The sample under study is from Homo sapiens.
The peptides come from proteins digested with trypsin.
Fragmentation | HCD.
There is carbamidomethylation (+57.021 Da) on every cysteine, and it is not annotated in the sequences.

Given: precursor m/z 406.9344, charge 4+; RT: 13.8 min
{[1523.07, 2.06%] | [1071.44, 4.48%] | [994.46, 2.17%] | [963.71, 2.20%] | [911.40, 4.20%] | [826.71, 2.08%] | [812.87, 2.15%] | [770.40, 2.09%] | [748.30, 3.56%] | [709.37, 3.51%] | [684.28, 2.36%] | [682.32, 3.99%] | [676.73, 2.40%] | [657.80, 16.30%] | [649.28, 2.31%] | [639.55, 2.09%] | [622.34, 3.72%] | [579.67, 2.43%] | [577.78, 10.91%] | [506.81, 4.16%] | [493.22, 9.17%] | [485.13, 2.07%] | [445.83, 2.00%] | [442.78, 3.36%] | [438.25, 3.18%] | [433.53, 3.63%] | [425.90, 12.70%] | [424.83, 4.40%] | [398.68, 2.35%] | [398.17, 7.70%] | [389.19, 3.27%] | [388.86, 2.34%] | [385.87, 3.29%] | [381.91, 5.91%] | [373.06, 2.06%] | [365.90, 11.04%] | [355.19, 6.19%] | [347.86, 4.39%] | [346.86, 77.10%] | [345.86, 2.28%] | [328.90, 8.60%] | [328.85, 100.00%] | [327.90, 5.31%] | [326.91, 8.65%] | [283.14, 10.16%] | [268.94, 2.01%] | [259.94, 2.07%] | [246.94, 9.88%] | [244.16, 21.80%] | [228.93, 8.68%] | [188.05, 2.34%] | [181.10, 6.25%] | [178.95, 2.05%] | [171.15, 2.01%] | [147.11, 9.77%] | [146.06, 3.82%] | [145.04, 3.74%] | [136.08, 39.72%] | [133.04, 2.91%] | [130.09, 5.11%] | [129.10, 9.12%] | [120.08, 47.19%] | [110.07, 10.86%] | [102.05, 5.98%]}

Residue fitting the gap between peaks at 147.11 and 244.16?
Observed 97.05, residue mass 97.05, matched to proline (P).

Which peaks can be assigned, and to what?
{"147.11": "y1 +K", "244.16": "y2 +P", "438.25": "y4 +GH", "682.32": "y6 +N(deam)E", "577.78": "y10²⁺", "657.80": "y11²⁺ +C", "493.22": "y12³⁺ +Y", "129.10": "y1-H2O", "130.09": "y1-NH3", "649.28": "y11-NH3²⁺", "283.14": "a2", "812.87": "p²⁺", "102.05": "immonium E", "110.07": "immonium H", "120.08": "immonium F", "133.04": "immonium C(cam)", "136.08": "immonium Y"}

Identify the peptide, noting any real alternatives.
FYCSRTQN(deam)EGHPK (probable, 85%) / FYCSRTQ(deam)NEGHPK (unlikely, 15%)